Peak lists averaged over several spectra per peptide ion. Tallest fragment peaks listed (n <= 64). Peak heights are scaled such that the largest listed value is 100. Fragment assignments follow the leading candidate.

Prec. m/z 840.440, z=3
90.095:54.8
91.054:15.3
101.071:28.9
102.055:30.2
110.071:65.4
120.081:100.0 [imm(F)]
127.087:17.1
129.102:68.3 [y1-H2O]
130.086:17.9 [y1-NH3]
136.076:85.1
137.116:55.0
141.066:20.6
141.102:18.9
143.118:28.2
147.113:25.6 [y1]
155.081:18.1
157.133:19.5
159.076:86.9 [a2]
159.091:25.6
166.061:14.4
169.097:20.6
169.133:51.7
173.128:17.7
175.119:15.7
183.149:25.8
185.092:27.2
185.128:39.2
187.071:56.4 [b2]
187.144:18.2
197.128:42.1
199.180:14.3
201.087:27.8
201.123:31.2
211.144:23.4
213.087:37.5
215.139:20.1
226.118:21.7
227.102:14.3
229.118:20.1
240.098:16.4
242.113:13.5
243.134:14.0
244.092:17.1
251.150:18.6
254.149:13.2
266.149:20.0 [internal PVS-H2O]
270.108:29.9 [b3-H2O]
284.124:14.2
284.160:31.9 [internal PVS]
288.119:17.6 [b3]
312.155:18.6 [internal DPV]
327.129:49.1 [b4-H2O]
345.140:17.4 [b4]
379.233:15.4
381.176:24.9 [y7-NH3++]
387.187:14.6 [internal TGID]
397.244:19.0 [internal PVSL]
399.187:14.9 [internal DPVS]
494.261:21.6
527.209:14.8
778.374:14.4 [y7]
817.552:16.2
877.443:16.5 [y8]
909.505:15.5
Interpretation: DATGIDPVSLIAFDKVVM(carb)TADAVK - good, 90%
Cleavages seen: 6 of 23; Source protein: Large ribosomal subunit protein uL4 (rplD, P60723)

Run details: organism=Escherichia coli. Fragmentation by HCD.